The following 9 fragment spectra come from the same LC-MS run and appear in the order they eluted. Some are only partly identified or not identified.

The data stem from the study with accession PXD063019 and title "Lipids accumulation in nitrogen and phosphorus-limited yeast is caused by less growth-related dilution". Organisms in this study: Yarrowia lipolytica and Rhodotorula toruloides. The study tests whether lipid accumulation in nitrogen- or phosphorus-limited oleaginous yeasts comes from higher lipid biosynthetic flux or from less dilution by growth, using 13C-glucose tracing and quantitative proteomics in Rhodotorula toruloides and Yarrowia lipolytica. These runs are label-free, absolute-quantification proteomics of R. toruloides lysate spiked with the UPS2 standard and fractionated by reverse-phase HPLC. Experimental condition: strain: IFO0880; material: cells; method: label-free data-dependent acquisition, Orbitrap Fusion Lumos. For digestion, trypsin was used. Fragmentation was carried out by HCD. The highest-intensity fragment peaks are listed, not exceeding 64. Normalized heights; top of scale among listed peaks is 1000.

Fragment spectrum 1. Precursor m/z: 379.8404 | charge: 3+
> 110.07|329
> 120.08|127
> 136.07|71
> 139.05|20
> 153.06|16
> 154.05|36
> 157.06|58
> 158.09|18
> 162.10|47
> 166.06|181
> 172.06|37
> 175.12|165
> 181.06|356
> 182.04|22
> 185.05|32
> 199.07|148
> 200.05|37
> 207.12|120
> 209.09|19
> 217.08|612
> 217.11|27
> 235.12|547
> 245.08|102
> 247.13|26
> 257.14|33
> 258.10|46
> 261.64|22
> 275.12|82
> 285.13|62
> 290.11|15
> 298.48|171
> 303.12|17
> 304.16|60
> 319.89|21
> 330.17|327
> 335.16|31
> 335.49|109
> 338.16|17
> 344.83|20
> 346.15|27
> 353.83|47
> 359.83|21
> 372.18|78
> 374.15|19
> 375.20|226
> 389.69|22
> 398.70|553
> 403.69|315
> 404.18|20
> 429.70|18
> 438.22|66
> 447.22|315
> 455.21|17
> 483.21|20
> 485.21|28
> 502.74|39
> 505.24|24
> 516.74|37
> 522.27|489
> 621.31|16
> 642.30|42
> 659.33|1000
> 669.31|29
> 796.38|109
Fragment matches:
y1: 175.12
y2: 304.16
y3: 375.20
y4: 522.27
y4^2: 261.64
y5: 659.33
y5^2: 330.17
y6: 796.38
y6^2: 398.70
y7^2: 447.22
y7^3: 298.48
b2: 245.08
y1-17: 158.09
y4-17: 505.24
y5-17: 642.30
y6-18^2: 389.69
y7-18^2: 438.22
y8-18^2: 502.74
a2: 217.08
int. PH-28: 207.12
int. PH: 235.12
int. HH-28: 247.13
int. HF-28: 257.14
int. HH: 275.12
int. HF: 285.13
int. PHH: 372.18
int. HFAE: 485.21
Imm-H: 110.07
Imm-F: 120.08
Interpretation: DEPHHFAER
ID confidence: firm
PTMs: none
Precursor neutral mass: 1136.499 Da

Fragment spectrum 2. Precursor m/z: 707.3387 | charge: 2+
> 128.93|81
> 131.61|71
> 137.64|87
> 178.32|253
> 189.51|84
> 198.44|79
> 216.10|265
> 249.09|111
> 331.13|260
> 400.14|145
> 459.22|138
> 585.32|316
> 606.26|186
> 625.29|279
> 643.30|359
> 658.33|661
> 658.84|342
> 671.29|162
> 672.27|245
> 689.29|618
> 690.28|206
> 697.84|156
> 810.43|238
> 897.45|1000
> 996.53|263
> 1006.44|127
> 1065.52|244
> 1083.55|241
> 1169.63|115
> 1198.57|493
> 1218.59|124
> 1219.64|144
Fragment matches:
y8: 810.43
y9: 897.45
y10: 996.53
y11: 1083.55
y12: 1198.57
b2: 216.10
b3: 331.13
y11-18: 1065.52
b4-18: 400.14
Interpretation: SQDSVSSTTSSLSK
ID confidence: good
PTMs: none
Protein: ubiquitinyl hydrolase 1 (FGENESH: predicted gene_3.166, A0A0K3C824)
Protein positions: 525-538
Protein's organism: Rhodotorula toruloides
Precursor neutral mass: 1412.663 Da

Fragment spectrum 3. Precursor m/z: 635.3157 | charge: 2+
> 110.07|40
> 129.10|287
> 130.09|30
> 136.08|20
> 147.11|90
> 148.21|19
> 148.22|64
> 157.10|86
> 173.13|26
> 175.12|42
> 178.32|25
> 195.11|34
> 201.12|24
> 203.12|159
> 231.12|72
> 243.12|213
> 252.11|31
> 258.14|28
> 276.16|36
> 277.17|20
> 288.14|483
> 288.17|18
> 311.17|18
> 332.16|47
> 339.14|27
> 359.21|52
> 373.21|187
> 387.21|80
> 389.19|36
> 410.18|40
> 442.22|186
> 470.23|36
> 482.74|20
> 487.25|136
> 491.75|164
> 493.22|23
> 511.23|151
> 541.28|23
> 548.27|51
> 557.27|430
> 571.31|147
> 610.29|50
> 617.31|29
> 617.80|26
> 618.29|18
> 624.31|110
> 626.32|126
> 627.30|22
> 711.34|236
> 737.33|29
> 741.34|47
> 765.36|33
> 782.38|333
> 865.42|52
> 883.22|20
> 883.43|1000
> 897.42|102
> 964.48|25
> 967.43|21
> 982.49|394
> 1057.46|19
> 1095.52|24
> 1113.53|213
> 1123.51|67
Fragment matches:
y1: 147.11
y3: 373.21
y4: 487.25
y5: 624.31
y6: 711.34
y7: 782.38
y8: 883.43
y8^2: 442.22
y9: 982.49
y9^2: 491.75
y10: 1113.53
y10^2: 557.27
b2: 157.10
b3: 288.14
b4: 387.21
b9: 897.42
b11: 1123.51
y1-17: 130.09
y2-18: 258.14
y4-17: 470.23
y8-18: 865.42
y9-18: 964.48
y9-18^2: 482.74
y10-18: 1095.52
y10-18^2: 548.27
b6-18: 541.28
b8-18: 765.36
a2: 129.10
a4: 359.21
int. VT-28: 173.13
int. VT: 201.12
int. VM-28: 203.12
int. VM: 231.12
int. HN: 252.11
int. MVT: 332.16
int. SHN: 339.14
int. ASHN: 410.18
Imm-H: 110.07
Interpretation: GVMVTASHNPEK
ID confidence: firm
PTMs: none
Precursor neutral mass: 1268.617 Da

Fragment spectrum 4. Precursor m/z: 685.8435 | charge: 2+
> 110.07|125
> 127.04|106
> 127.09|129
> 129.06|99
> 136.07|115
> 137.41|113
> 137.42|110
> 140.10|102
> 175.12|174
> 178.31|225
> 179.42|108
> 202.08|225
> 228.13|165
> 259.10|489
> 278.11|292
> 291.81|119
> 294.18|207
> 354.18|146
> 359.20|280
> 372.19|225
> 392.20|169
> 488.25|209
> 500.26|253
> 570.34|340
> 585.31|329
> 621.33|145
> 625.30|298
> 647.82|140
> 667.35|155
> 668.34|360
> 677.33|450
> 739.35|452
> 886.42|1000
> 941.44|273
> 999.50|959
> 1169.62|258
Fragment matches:
y1: 175.12
y3: 359.20
y4: 488.25
y5: 625.30
y6: 739.35
y7: 886.42
y8: 999.50
y8^2: 500.26
y10: 1169.62
y10^2: 585.31
b2: 202.08
b3: 259.10
b4: 372.19
b4-18: 354.18
p-17^2: 677.33
Imm-H: 110.07
Interpretation: SNGILFNHESPR
ID confidence: firm
PTMs: none
Precursor neutral mass: 1369.672 Da

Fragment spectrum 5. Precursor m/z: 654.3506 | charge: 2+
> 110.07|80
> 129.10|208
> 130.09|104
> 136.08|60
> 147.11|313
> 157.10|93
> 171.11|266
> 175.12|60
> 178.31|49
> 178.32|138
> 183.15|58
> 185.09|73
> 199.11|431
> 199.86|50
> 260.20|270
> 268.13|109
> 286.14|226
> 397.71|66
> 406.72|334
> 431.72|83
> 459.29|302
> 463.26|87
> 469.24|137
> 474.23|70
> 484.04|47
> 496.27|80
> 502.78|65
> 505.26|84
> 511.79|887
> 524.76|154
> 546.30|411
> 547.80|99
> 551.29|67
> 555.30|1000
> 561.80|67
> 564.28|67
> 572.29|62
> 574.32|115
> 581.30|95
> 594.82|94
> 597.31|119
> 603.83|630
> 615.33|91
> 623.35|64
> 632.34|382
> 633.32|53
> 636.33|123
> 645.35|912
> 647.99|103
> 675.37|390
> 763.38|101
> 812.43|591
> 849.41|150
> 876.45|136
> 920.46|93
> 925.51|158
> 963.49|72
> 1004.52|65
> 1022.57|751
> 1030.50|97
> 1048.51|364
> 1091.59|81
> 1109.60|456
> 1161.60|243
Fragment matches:
y1: 147.11
y2: 260.20
y4: 459.29
y5: 574.32
y6: 675.37
y7: 812.43
y7^2: 406.72
y8: 925.51
y8^2: 463.26
y9: 1022.57
y9^2: 511.79
y10: 1109.60
y10^2: 555.30
y11^2: 603.83
b2: 199.11
b3: 286.14
b5: 496.27
b8: 849.41
b9: 920.46
b10: 1048.51
b10^2: 524.76
b11: 1161.60
b11^2: 581.30
y1-18: 129.10
y1-17: 130.09
y7-18^2: 397.71
y9-18^2: 502.78
y10-18: 1091.59
y10-18^2: 546.30
y11-18^2: 594.82
b3-18: 268.13
b6-18: 615.33
b10-18: 1030.50
b11-18^2: 572.29
a2: 171.11
p-18^2: 645.35
int. PS-28: 157.10
int. PS: 185.09
int. PLHTD: 564.28
Imm-H: 110.07
Interpretation: TPSPLHTDAQLK
ID confidence: firm
PTMs: none
Precursor neutral mass: 1306.687 Da

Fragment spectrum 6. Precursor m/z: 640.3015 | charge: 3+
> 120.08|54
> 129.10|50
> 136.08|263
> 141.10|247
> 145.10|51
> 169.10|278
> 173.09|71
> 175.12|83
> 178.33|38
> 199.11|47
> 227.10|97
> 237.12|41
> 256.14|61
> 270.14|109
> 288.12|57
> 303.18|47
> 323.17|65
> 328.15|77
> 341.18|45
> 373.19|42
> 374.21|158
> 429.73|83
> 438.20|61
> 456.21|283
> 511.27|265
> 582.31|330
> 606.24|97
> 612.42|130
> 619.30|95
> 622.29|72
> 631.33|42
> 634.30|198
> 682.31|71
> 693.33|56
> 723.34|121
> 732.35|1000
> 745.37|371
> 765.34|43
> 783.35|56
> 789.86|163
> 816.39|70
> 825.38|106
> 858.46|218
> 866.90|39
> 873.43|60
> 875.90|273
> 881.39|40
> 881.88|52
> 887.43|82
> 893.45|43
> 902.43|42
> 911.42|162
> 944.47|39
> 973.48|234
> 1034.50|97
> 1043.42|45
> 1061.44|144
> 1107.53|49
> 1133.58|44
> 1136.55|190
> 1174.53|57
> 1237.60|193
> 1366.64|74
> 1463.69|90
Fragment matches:
y1: 175.12
y2: 303.18
y3: 374.21
y4: 511.27
y4^2: 256.14
y5: 582.31
y6: 745.37
y6^2: 373.19
y7: 858.46
y7^2: 429.73
y8: 973.48
y9: 1136.55
y10: 1237.60
y10^2: 619.30
y11: 1366.64
y12: 1463.69
y12^2: 732.35
y13^2: 789.86
y14^2: 825.38
y15^2: 875.90
y16^2: 911.42
b2: 169.10
b3: 270.14
b4: 341.18
b5: 456.21
b7: 682.31
b8: 783.35
b10: 1061.44
b11: 1174.53
y12-18^2: 723.34
y15-18^2: 866.90
y16-18^2: 902.43
b4-18: 323.17
b5-18: 438.20
b8-18: 765.34
b10-18: 1043.42
a2: 141.10
p-18^3: 634.30
int. AT-28: 145.10
int. AT: 173.09
int. PE-28: 199.11
int. PE: 227.10
int. TAD: 288.12
int. PET: 328.15
int. PETYD: 606.24
Imm-Y: 136.08
Interpretation: PATADPETYDLYAHAQR
ID confidence: firm
PTMs: none
Precursor neutral mass: 1917.883 Da

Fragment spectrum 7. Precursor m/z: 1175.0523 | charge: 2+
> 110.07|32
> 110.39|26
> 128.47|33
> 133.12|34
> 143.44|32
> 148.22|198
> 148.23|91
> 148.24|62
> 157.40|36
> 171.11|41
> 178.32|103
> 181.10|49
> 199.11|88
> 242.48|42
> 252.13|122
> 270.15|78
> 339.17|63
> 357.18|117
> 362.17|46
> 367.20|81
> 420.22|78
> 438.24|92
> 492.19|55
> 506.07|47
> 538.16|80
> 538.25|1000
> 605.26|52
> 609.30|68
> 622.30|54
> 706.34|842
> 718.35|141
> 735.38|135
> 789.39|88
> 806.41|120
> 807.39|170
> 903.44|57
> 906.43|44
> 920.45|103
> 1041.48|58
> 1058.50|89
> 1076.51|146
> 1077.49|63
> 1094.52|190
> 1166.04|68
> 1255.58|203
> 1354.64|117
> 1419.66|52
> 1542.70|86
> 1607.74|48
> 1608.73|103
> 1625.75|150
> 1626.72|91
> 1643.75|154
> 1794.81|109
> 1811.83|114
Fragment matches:
y5: 538.25
y6: 609.30
y7: 706.34
y8: 807.39
y12: 1255.58
b5: 622.30
b6: 735.38
b7: 806.41
b8: 920.45
b10: 1094.52
b12: 1354.64
b14: 1542.70
b15: 1643.75
b17: 1811.83
b17^2: 906.43
b4-17: 492.19
b5-17: 605.26
b6-17: 718.35
b7-17: 789.39
b8-17: 903.44
b10-18: 1076.51
b10-17: 1077.49
b15-18: 1625.75
b15-17: 1626.72
b17-17: 1794.81
p-18^2: 1166.04
int. TP-28: 171.11
int. TP-18: 181.10
int. TP: 199.11
int. TPA-18: 252.13
int. TPA: 270.15
int. STPA: 357.18
int. PYT: 362.17
int. TPAP: 367.20
int. PAPTA: 438.24
Imm-H: 110.07
Interpretation: QQHDLLANSSPYTSTPAPTASY
ID confidence: good
PTMs: none
Precursor neutral mass: 2348.090 Da

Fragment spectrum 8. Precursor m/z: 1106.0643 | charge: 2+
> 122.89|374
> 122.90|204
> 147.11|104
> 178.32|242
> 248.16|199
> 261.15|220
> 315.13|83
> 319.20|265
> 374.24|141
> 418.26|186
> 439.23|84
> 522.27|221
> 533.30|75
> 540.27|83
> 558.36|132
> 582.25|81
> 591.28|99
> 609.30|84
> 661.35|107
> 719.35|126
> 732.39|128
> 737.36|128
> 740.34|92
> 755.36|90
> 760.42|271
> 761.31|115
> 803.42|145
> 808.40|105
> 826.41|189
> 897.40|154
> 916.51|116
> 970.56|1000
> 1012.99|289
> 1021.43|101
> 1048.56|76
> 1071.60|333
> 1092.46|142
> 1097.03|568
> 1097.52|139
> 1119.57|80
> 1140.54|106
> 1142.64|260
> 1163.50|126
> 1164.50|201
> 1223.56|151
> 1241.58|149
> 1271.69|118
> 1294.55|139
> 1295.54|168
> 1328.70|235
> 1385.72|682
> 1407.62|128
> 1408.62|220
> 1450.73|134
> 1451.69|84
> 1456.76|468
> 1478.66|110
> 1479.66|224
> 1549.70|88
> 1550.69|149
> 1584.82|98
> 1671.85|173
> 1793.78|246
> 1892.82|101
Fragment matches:
y1: 147.11
y2: 261.15
y3: 374.24
y5: 558.36
y7: 760.42
y9: 970.56
y10: 1071.60
y11: 1142.64
y12: 1271.69
y13: 1328.70
y14: 1385.72
y15: 1456.76
y16: 1584.82
y17: 1671.85
b4: 439.23
b5: 540.27
b7: 755.36
b8: 826.41
b12: 1140.54
b13: 1241.58
b15: 1451.69
b5-18: 522.27
b6-18: 609.30
b7-18: 737.36
b8-18: 808.40
b13-18: 1223.56
int. AGGE: 315.13
Interpretation: IH(+15.99)TATSQAGGEATPISDALLNK
ID confidence: fair
Precursor neutral mass: 2210.114 Da

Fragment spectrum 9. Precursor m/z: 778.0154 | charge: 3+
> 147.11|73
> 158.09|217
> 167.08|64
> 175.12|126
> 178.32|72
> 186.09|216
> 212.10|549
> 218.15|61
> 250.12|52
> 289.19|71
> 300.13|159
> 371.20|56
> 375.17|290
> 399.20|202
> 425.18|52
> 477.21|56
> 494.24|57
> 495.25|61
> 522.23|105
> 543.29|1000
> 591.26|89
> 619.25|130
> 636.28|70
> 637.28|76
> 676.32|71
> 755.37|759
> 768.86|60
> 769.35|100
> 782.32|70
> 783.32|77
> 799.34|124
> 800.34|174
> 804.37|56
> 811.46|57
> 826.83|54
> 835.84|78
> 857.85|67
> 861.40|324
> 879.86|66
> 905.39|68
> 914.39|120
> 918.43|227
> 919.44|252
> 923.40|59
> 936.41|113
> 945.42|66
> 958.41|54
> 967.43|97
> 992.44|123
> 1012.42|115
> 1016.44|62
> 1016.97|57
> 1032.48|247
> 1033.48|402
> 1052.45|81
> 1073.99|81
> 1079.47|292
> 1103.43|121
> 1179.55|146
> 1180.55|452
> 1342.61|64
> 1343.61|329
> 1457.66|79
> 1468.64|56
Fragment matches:
y1: 147.11
y2: 218.15
y3: 289.19
y6: 676.32
y7: 804.37
y8: 861.40
y9: 992.44
y10: 1079.47
y17^2: 967.43
y18^2: 1016.97
y19^2: 1073.99
b2: 186.09
b3: 300.13
b4: 399.20
y17-18^2: 958.41
b9-18: 936.41
a2: 158.09
a4: 371.20
Interpretation: NANVITTDTWISMGQEEEAAK, carrying an aluminium ion in place of three protons (+23.958 Da) at an undetermined site
ID confidence: good
Precursor neutral mass: 2331.024 Da